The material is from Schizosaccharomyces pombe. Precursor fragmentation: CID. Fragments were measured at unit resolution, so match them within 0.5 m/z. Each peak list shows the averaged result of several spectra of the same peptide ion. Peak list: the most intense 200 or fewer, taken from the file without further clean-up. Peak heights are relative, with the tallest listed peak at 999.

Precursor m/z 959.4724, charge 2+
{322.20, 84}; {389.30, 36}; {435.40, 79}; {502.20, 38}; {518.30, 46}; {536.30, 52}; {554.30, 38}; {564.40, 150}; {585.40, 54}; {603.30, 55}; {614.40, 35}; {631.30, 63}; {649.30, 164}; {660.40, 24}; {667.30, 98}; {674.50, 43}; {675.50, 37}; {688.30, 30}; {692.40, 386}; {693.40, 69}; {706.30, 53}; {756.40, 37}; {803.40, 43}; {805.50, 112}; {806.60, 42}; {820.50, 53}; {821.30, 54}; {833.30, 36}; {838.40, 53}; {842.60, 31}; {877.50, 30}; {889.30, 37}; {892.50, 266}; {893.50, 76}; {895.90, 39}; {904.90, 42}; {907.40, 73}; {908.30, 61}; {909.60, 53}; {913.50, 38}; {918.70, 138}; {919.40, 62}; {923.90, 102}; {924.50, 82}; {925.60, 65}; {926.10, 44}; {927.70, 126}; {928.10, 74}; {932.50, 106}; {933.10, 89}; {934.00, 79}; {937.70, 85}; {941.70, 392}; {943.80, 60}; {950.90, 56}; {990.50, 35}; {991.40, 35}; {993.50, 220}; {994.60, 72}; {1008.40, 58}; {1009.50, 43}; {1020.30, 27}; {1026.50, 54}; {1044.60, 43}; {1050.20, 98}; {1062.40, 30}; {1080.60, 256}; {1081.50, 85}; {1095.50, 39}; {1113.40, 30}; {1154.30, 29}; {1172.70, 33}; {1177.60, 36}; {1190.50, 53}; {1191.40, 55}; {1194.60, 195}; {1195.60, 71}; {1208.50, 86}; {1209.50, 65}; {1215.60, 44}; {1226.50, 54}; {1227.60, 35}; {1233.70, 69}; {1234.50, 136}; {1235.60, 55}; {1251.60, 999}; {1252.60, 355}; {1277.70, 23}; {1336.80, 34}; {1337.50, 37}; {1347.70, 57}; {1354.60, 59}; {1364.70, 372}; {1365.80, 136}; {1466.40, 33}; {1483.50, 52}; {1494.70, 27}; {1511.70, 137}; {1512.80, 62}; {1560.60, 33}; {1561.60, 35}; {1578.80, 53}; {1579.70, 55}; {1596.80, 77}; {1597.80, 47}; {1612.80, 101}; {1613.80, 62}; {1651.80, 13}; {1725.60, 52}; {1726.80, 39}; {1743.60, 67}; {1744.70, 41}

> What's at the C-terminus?
Arginine, i.e. R.

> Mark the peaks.
y2 = 322.20, y3 = 435.40, y4 = 564.40, y5 = 692.40, y6 = 805.50, y7 = 892.50, y8 = 993.50, y9 = 1080.60, y10 = 1194.60, y11 = 1251.60, y12 = 1364.70, y13 = 1511.70, y13++ = 756.40, y14 = 1612.80, b5 = 554.30, b6 = 667.30, b8 = 838.40, b10 = 1026.50, b11 = 1113.40, b12 = 1226.50, b13 = 1354.60, b15 = 1596.80, y10-NH3 = 1177.60, y11-H2O = 1233.70, y11-NH3 = 1234.50, y12-NH3 = 1347.70, y13-NH3 = 1494.70, b5-H2O = 536.30, b6-H2O = 649.30, b7-H2O = 706.30, b8-NH3 = 821.30, b9-H2O = 907.40, b10-H2O = 1008.40, b11-H2O = 1095.50, b12-H2O = 1208.50, b13-NH3 = 1337.50, b15-H2O = 1578.80, y5 isotope = 693.40, y6 isotope = 806.60, y7 isotope = 893.50, y8 isotope = 994.60, y9 isotope = 1081.50, y10 isotope = 1195.60, b12 isotope = 1227.60, y11-NH3 isotope = 1235.60, y11 isotope = 1252.60, y12 isotope = 1365.80, y13 isotope = 1512.80, b15 isotope = 1597.80, y14 isotope = 1613.80

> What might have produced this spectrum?
M[Oxidation]SATFIGNSTSIQEIFR
Certainty: 99%

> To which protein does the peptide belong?
Tubulin beta chain (nda3, P05219), residues 363 to 379.

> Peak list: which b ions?
b5, b6, b8, b10, b11, b12, b13 and b15.

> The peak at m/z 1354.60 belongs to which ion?
Peak m/z 1354.60 -> b13: the first 13 residues (MSATFIGNSTSIQ), charge 1+.

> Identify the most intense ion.
Peak at m/z 1251.60, assigned y11: the last 11 residues (GNSTSIQEIFR), charge 1+.